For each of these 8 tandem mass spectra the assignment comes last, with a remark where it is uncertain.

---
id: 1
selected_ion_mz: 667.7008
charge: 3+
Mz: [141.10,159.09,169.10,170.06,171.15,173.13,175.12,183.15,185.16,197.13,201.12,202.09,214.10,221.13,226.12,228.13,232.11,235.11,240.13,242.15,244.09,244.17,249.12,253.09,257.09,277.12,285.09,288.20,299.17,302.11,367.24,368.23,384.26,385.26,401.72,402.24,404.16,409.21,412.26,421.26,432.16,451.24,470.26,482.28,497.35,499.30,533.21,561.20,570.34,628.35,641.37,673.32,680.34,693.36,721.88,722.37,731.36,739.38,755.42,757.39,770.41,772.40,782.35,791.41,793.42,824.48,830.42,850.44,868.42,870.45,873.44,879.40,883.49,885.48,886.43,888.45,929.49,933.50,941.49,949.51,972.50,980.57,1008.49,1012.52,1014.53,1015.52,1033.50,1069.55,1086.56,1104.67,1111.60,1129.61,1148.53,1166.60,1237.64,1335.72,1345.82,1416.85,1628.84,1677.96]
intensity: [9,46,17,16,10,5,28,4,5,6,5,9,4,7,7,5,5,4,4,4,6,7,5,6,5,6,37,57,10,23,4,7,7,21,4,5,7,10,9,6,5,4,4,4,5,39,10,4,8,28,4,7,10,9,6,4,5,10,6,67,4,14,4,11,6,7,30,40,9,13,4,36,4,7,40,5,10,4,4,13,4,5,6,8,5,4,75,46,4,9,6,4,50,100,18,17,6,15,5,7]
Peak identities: 175.12 -> y1, 499.30 -> y5, 570.34 -> y6, 641.37 -> y7, 755.42 -> y8, 870.45 -> y9, 941.49 -> y10, 1012.52 -> y11, 1237.64 -> y13, 228.13 -> b3, 299.17 -> b4, 412.26 -> b5, 482.28 -> y5-NH3, 384.26 -> a5
Peptide call: GLGALIPAAPQAADNAAPAVGR
Conf.: highly likely

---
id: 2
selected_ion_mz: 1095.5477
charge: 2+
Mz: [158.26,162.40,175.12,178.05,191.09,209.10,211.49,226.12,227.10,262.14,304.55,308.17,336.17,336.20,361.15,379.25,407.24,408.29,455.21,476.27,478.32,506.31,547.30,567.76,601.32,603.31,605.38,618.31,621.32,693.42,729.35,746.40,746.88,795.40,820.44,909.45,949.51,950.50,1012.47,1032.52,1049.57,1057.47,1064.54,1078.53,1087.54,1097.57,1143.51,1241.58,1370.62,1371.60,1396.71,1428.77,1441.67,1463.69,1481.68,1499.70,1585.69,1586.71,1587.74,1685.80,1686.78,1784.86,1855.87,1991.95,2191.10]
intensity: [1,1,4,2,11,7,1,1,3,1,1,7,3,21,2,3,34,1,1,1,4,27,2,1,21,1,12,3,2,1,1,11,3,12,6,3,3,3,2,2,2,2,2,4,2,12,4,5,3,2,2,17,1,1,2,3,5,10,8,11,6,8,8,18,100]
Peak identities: 262.14 -> y2, 601.32 -> y5, 795.40 -> y7, 1241.58 -> y11, 1370.62 -> y12, 1585.69 -> y14, 1991.95 -> y18, 336.20 -> b3, 407.24 -> b4, 506.31 -> b5, 605.38 -> b6, 949.51 -> b9, 1481.68 -> y13-NH3, 379.25 -> a4, 478.32 -> a5, 308.17 -> VHA internal, 455.21 -> PEID internal, 950.50 -> b9 isotope
Peptide call: VVHAVVSQEVMTDGHPEIDK
Conf.: almost certain

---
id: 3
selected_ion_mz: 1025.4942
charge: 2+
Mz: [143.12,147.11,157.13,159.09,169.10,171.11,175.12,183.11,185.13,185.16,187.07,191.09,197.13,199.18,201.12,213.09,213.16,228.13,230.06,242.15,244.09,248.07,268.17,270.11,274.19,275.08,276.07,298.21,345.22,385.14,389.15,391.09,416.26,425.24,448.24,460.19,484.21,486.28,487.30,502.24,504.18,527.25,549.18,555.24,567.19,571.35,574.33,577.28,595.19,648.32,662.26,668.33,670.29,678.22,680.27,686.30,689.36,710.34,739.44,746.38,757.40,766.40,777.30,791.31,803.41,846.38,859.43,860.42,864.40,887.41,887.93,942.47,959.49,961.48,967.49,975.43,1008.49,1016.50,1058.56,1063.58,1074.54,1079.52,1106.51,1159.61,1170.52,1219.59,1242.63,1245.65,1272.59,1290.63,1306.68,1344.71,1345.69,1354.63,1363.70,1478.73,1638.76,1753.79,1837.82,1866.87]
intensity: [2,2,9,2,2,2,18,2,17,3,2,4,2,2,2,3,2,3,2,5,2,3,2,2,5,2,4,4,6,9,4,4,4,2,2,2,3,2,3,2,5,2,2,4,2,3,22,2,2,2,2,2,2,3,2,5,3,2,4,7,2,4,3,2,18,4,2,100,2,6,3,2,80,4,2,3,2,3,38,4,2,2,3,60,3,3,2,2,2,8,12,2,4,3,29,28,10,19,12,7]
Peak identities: 147.11 -> y1, 448.24 -> y4, 577.28 -> y5, 648.32 -> y6, 1170.52 -> y10, 1354.63 -> y12, 1837.82 -> y17, 213.16 -> b2, 425.24 -> b4, 1106.51 -> y10-CH4SO, 1219.59 -> y11-CH4SO, 1290.63 -> y12-CH4SO, 185.16 -> a2, 1016.50 -> p-H2O++
Peptide call: VLPDGDVAIM[Oxidation]M[Oxidation]VEAEATEK
Conf.: highly likely

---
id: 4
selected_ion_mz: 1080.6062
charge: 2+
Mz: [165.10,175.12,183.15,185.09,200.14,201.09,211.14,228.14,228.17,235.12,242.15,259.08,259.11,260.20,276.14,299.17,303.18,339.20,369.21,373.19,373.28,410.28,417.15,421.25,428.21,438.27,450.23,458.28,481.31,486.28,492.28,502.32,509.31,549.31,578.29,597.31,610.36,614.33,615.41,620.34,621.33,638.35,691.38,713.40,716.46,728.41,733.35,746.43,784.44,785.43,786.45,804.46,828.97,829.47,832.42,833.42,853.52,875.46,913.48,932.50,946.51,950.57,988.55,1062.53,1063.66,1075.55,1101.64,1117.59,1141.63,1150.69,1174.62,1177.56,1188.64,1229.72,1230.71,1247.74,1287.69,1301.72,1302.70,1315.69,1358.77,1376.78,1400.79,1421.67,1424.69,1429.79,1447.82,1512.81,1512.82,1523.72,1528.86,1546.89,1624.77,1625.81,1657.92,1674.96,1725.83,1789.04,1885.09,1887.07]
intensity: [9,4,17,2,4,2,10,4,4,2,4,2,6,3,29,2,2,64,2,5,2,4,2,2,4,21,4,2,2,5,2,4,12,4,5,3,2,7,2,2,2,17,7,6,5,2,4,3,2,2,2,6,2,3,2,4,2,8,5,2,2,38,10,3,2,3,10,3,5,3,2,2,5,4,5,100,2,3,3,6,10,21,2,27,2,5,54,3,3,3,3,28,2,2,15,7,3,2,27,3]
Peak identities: 260.20 -> y2, 373.28 -> y3, 502.32 -> y4, 615.41 -> y5, 716.46 -> y6, 853.52 -> y7, 950.57 -> y8, 1063.66 -> y9, 1150.69 -> y10, 1247.74 -> y11, 1376.78 -> y12, 1447.82 -> y13, 1546.89 -> y14, 1674.96 -> y15, 1885.09 -> y17, 276.14 -> b2, 373.19 -> b3, 486.28 -> b4, 614.33 -> b5, 713.40 -> b6, 784.44 -> b7, 913.48 -> b8, 1229.72 -> y11-H2O, 1230.71 -> y11-NH3, 1358.77 -> y12-H2O, 1528.86 -> y14-H2O, 1657.92 -> y15-NH3, 828.97 -> y15-H2O++, 829.47 -> y15-NH3++, 259.11 -> b2-NH3, 597.31 -> b5-NH3, 458.28 -> a4, 183.15 -> PI-CO internal, 185.09 -> PS internal, 200.14 -> QV-CO internal, 201.09 -> AE internal, 211.14 -> PI internal, 228.14 -> QV internal, 235.12 -> PH internal, 242.15 -> IQ internal, 299.17 -> QVA internal, 339.20 -> QPI internal, 428.21 -> QVAE internal, 438.27 -> PIQV internal, 509.31 -> PIQVA internal, 578.29 -> PHTIE internal, 638.35 -> PIQVAE internal, 691.38 -> PHTIEI internal
Peptide call: FQPIQVAEPSLPHTIEILK
Conf.: almost certain

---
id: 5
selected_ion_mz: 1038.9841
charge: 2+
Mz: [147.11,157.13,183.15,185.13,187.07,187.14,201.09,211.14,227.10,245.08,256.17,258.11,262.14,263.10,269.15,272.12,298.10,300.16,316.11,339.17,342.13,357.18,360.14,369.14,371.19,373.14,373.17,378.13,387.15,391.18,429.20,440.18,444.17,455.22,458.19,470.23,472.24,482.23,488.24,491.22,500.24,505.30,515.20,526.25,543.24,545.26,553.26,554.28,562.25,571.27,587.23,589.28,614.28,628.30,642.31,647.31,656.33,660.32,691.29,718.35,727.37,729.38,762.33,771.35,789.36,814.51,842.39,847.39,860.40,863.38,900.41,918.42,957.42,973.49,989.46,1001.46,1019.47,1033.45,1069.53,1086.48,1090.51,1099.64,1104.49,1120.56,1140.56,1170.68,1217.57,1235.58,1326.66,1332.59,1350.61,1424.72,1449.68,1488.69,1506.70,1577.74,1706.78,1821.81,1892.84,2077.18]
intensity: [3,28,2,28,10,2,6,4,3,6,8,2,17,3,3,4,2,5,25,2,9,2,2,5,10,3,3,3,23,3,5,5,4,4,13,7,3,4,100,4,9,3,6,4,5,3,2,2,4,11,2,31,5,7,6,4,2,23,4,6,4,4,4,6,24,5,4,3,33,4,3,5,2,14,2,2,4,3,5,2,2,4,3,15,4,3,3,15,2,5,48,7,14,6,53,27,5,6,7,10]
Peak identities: 147.11 -> y1, 262.14 -> y2, 391.18 -> y3, 488.24 -> y4, 589.28 -> y5, 660.32 -> y6, 789.36 -> y7, 860.40 -> y8, 973.49 -> y9, 1120.56 -> y10, 1235.58 -> y11, 1350.61 -> y12, 1449.68 -> y13, 1506.70 -> y14, 1577.74 -> y15, 1706.78 -> y16, 1821.81 -> y17, 1892.84 -> y18, 185.13 -> b2, 256.17 -> b3, 371.19 -> b4, 500.24 -> b5, 571.27 -> b6, 628.30 -> b7, 727.37 -> b8, 842.39 -> b9, 957.42 -> b10, 1104.49 -> b11, 1217.57 -> b12, 1488.69 -> b15, 373.17 -> y3-H2O, 470.23 -> y4-H2O, 642.31 -> y6-H2O, 771.35 -> y7-H2O, 1332.59 -> y12-H2O, 482.23 -> b5-H2O, 553.26 -> b6-H2O, 1086.48 -> b11-H2O, 157.13 -> a2, 472.24 -> a5, 187.07 -> AD internal, 201.09 -> EA internal, 227.10 -> PE internal, 245.08 -> DE internal, 258.11 -> EAG internal, 263.10 -> DF internal, 272.12 -> GVD internal, 298.10 -> ADE-H2O internal, 300.16 -> IAD internal, 316.11 -> ADE internal, 342.13 -> PED internal, 357.18 -> EAGV internal, 373.14 -> DEAG internal, 378.13 -> DDF internal, 387.15 -> ADEA internal, 429.20 -> IADE internal, 491.22 -> DDFL internal
Peptide call: AIADEAGVDDFLAEATPEDK
Conf.: almost certain

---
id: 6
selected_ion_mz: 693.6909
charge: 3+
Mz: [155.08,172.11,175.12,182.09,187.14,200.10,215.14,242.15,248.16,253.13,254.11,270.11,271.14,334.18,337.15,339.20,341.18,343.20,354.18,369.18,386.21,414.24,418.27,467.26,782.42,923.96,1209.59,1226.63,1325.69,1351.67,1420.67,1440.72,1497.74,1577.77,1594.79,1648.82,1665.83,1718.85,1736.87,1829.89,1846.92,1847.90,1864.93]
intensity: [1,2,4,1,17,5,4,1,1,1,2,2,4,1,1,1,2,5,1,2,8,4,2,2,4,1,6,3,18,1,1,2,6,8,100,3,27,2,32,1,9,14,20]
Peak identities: 175.12 -> y1, 386.21 -> y3, 782.42 -> y7, 1226.63 -> y11, 1325.69 -> y12, 1440.72 -> y13, 1497.74 -> y14, 1594.79 -> y15, 1665.83 -> y16, 1736.87 -> y17, 1864.93 -> y18, 215.14 -> b2, 343.20 -> b3, 414.24 -> b4, 334.18 -> y6-H2O++, 1209.59 -> y11-NH3, 1577.77 -> y15-NH3, 1648.82 -> y16-NH3, 1718.85 -> y17-H2O, 1846.92 -> y18-H2O, 1847.90 -> y18-NH3, 923.96 -> y18-H2O++, 467.26 -> b5-H2O, 187.14 -> a2, 155.08 -> PG internal, 172.11 -> QA-CO internal, 200.10 -> QA internal, 242.15 -> IQ internal, 270.11 -> PGD internal, 271.14 -> QAA internal
Peptide call: TIQAAPGDVNSSRPVAEPNR
Conf.: almost certain

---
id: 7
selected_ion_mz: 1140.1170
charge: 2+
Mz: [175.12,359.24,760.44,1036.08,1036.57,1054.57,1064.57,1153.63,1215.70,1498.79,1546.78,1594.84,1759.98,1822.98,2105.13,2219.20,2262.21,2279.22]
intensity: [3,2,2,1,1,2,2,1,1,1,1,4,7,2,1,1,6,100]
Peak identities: 175.12 -> y1, 1759.98 -> y15, 1036.08 -> y18++, 2105.13 -> b19, 2279.22 -> p
Peptide call: HAPVDLVVLQRPHEAELAER
Conf.: about even
Could also be: DRLPALENIWQIERDAIAR (less likely)

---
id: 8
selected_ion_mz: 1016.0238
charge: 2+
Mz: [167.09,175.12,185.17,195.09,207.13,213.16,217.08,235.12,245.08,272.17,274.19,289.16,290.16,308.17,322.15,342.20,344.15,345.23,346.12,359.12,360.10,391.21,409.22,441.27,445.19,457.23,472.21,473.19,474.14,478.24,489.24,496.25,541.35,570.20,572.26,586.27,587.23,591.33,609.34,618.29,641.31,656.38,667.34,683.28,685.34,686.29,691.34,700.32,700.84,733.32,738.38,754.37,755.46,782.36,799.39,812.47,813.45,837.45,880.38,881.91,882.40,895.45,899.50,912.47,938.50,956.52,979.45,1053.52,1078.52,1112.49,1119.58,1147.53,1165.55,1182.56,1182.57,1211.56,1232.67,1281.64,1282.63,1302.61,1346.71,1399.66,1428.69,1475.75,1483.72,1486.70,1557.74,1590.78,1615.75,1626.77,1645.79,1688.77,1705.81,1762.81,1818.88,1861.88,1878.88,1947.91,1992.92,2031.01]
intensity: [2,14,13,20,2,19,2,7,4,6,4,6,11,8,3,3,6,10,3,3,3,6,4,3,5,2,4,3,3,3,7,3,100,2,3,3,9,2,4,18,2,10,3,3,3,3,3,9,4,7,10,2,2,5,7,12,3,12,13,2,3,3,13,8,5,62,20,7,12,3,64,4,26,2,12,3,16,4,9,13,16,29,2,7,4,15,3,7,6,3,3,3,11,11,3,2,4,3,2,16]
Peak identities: 175.12 -> y1, 274.19 -> y2, 345.23 -> y3, 541.35 -> y5, 656.38 -> y6, 812.47 -> y8, 899.50 -> y9, 956.52 -> y10, 1119.58 -> y11, 1232.67 -> y12, 1346.71 -> y13, 1475.75 -> y14, 738.38 -> y14++, 1590.78 -> y15, 1705.81 -> y16, 1818.88 -> y17, 213.16 -> b2, 441.27 -> b4, 685.34 -> b6, 799.39 -> b7, 912.47 -> b8, 938.50 -> y10-H2O, 1688.77 -> y16-NH3, 667.34 -> b6-H2O, 782.36 -> b7-NH3, 895.45 -> b8-NH3, 185.17 -> a2, 217.08 -> DE-CO internal, 245.08 -> DE internal, 342.20 -> LLD internal, 344.15 -> LDD internal, 359.12 -> DEN internal, 360.10 -> DDE internal, 457.23 -> LLDD internal, 472.21 -> DENL internal, 473.19 -> LDDE internal, 474.14 -> DDEN internal
Peptide call: VLLDDENLYGSGVDPVAVR
Conf.: almost certain

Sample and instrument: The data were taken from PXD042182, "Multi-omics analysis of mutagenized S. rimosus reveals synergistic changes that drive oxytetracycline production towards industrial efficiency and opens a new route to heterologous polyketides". The sample was taken from Streptomyces rimosus subsp. rimosus. Multi-omics comparison of wild-type Streptomyces rimosus with a classical-mutagenesis oxytetracycline hyperproducer, and a derivative in which the oxytetracycline cluster was deleted, grown in mannitol minimal medium. Label-free proteomes were taken during the oxytetracycline production phase (24 h) in biological triplicates. The runs here are MaxQuant peak-list partitions that each contain spectra from all samples. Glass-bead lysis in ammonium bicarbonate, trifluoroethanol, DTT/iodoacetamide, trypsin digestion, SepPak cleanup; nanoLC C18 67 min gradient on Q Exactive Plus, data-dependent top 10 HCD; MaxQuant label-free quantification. Proteins were digested with trypsin. The software merged each recognised isotope cluster into one peak at charge 1.